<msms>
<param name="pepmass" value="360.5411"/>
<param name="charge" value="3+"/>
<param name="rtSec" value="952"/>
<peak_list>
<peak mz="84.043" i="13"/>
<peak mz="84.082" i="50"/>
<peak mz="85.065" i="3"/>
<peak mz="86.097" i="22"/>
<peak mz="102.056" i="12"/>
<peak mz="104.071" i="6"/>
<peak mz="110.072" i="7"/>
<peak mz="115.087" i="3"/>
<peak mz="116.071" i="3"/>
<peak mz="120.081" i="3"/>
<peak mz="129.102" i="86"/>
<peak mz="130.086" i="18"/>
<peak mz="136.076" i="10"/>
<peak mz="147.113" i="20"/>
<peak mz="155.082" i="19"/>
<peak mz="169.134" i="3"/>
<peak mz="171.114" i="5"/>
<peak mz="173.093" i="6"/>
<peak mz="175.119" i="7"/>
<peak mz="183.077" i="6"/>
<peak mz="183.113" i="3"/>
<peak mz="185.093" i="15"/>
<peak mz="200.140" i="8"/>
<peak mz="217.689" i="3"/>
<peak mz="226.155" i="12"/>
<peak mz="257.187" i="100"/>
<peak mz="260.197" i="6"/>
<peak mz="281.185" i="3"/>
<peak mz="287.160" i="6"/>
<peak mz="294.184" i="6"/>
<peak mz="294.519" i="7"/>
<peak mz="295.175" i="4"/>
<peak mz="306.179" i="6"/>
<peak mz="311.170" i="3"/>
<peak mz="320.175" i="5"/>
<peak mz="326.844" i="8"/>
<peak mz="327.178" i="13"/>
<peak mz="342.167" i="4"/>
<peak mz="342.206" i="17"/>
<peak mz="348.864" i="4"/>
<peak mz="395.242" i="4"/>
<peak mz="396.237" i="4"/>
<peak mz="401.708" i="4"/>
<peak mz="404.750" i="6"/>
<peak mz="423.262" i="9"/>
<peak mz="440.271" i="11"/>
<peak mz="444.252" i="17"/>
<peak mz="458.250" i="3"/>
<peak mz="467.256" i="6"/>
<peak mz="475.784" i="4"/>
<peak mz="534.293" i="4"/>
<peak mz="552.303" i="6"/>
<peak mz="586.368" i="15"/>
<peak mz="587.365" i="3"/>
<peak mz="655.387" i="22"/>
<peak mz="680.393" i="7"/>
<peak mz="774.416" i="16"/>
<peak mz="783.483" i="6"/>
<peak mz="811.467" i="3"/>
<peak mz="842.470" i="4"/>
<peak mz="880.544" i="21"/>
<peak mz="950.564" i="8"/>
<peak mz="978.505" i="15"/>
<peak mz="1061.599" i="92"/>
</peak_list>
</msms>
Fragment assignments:
147.113: y1
260.197: y2
423.262: y3
552.303: y4
680.393: y5
404.750: y6²⁺
440.271: y7²⁺
950.564: y8
475.784: y8²⁺
467.256: b8²⁺
129.102: y1-H2O
130.086: y1-NH3
534.293: y4-H2O
396.237: y6-NH3²⁺
183.077: b2-H2O
320.175: b6-H2O²⁺
401.708: b7-H2O²⁺
458.250: b8-H2O²⁺
102.056: a1
173.093: a2
84.082: K-NH3 immonium
86.097: L/I immonium
136.076: Y immonium
Best match: EAAKKEYLK (confident, 99%)
Elemental formula: C49H82N12O15
Calculated monoisotopic mass: 1078.6023 Da
Error: -0.7 ppm
Backbone bonds with an ion: 8 of 8
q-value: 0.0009
Precursor neutral mass: 1078.601 Da
Order taken from the database: none

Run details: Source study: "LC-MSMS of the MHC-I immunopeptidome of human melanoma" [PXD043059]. The sample derives from Homo sapiens. Protease treatment was omitted before the peptides were measured. The data come from orbitrap.